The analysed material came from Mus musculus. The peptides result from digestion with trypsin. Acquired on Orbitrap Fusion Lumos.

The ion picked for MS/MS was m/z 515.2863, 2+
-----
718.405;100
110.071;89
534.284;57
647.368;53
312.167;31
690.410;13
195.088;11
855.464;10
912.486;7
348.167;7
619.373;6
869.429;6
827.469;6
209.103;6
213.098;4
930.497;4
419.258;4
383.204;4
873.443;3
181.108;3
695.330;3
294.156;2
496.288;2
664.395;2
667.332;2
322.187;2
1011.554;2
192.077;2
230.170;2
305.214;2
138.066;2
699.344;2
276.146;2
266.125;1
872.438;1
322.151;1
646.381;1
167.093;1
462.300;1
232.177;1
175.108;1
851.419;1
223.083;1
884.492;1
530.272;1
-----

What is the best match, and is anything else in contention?
[TMTpro]-NDLAHGV
Match confidence: 0.99

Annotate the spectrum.
imm(H): 110.071
int HG-CO: 167.093
y(2): 175.108
int AH-CO: 181.108
int HG: 195.088
int AH: 209.103
int AHG: 266.125
y(3)-H2O: 294.156
whole tag: 305.214
y(3): 312.167
int LAH: 322.187
y(4): 383.204
b(1): 419.258
y(5): 496.288
b(2): 534.284
a(3): 619.373
b(3): 647.368
a(4): 690.410
b(4): 718.405
a(5): 827.469
b(5): 855.464
a(6): 884.492
b(6): 912.486

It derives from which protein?
Aquaporin-1 (Aqp1, Q02013), residues 127 to 133.

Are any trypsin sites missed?
No.